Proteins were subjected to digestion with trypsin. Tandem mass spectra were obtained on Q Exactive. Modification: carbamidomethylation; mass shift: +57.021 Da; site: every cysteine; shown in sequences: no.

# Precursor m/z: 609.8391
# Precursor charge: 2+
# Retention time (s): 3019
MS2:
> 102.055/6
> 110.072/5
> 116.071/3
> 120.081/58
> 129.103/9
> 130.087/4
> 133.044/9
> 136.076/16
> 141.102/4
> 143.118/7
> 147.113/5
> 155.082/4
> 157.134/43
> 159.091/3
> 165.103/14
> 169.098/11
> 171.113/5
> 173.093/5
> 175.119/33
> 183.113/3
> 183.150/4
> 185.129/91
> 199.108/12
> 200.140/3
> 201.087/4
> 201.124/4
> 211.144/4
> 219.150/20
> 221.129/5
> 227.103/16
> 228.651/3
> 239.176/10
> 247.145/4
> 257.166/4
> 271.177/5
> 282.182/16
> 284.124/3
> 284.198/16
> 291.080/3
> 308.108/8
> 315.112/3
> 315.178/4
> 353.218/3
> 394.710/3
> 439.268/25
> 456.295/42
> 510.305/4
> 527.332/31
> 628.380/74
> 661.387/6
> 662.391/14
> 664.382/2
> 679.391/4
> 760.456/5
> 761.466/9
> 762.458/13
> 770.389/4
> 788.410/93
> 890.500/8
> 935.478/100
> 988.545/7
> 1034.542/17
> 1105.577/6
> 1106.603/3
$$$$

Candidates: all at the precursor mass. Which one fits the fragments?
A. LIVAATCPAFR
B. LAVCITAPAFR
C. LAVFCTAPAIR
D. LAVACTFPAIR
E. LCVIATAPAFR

Answer C: LAVFCTAPAIR. Per candidate, the matched b and y ions number 2 for A, 6 for B, 11 for C, 7 for D and 2 for E.

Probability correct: 99%
Explained peaks: 175.12 y1, 456.30 y4, 527.33 y5, 628.38 y6, 788.41 y7, 394.71 y7++, 935.48 y8, 1034.54 y9, 1105.58 y10, 185.13 b2, 284.20 b3, 271.18 y2-NH3, 439.27 y4-NH3, 510.31 y5-NH3, 157.13 a2, 141.10 internal AP-CO, 143.12 internal AV-CO, 155.08 internal TA-H2O, 169.10 internal AP, 171.11 internal AV, 173.09 internal TA, 219.15 internal VF-CO, 247.15 internal VF, 282.18 internal PAI, 308.11 internal FC, 353.22 internal APAI, 120.08 imm F, 133.04 imm C(cam)